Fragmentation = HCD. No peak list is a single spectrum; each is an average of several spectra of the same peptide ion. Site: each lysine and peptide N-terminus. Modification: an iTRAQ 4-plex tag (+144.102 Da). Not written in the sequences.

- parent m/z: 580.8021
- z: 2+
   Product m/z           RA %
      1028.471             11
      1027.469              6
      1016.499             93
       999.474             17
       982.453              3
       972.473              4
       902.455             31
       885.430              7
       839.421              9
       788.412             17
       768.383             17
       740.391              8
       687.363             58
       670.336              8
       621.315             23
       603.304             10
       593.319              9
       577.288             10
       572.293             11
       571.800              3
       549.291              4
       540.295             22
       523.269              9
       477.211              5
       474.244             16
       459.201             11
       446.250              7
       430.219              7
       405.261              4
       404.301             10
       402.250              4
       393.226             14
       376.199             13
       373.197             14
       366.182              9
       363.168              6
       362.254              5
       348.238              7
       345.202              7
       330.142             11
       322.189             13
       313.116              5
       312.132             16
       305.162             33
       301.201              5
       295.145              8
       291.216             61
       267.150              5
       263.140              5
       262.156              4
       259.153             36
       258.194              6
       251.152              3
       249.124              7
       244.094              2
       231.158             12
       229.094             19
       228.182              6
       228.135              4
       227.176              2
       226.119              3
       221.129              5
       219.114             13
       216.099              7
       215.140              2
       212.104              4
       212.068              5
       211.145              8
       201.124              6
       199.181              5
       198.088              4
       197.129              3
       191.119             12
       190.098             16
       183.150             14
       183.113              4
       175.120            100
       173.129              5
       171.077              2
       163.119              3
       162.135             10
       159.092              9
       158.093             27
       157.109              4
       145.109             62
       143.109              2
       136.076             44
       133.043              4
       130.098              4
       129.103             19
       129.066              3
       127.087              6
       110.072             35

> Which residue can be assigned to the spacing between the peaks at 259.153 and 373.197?
Observed 114.044, residue mass 114.043, matched to asparagine (N).

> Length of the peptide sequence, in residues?
The peptide has 8 residues.

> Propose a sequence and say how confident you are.
NNTFFAFR
Probability correct: 99%
Runners-up: nothing close

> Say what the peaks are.
| m/z | ion |
|---|---|
| 145.109 | cleaved tag |
| 157.109 | y1-H2O |
| 158.093 | y1-NH3 |
| 175.120 | y1 |
| 191.119 | FA-CO internal |
| 198.088 | NT-H2O internal |
| 216.099 | NT internal |
| 219.114 | FA internal |
| 221.129 | TF-CO internal |
| 231.158 | a1 |
| 249.124 | TF internal |
| 259.153 | b1 |
| 267.150 | FF-CO internal |
| 295.145 | FF internal |
| 305.162 | y2-NH3 |
| 322.189 | y2 |
| 345.202 | a2 |
| 363.168 | NTF internal |
| 366.182 | FFA internal |
| 373.197 | b2 |
| 376.199 | y3-NH3 |
| 393.226 | y3 |
| 446.250 | a3 |
| 474.244 | b3 |
| 523.269 | y4-NH3 |
| 540.295 | y4 |
| 571.800 | prec-H2O 2+ |
| 572.293 | prec-NH3 2+ |
| 593.319 | a4 |
| 603.304 | b4-H2O |
| 621.315 | b4 |
| 670.336 | y5-NH3 |
| 687.363 | y5 |
| 740.391 | a5 |
| 768.383 | b5 |
| 788.412 | y6 |
| 839.421 | b6 |
| 885.430 | y7-NH3 |
| 902.455 | y7 |